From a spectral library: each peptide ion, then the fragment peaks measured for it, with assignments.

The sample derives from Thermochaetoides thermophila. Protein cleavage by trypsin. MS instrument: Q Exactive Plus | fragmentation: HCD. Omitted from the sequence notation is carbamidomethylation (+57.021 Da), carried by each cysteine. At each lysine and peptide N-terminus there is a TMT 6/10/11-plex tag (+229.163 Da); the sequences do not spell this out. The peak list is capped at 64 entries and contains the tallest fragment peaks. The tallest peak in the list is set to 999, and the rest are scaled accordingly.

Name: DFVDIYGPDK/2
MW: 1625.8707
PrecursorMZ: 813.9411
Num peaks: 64
110.071 69
120.080 46 imm F
136.075 70 imm Y
155.081 30 GP internal
173.149 40
173.461 45
173.471 117
175.118 29
229.166 31
230.169 520 intact tag
248.180 207
273.211 36
345.196 277 b1
375.271 32
376.274 660 y1
447.312 59
464.270 98 a2
473.325 109
492.264 260 b2
505.779 64
534.343 65
563.339 93 a3
588.354 204 y3
591.332 227 b3
634.372 28
644.371 34
644.825 149
645.376 466 y4
654.323 27
676.382 63
700.409 35
701.368 68
705.358 48
706.359 999 b4
730.856 27
750.901 51
791.447 65 a5
792.435 30
801.424 61
803.444 158
804.936 110 prec-18^2+
808.438 453 y5
818.438 35
819.443 425 b5
839.447 32
891.505 55
921.523 354 y6
954.513 63 a6
982.506 278 b6
1006.504 45
1036.550 276 y7
1039.528 171 b7
1135.619 95 y8
1251.604 178 b9
1269.615 47
1282.686 104 y9
1397.721 53
1398.710 57
1453.740 29
1468.751 57
1469.747 173
1470.751 177
1471.758 272
1472.758 284
Probability: 99%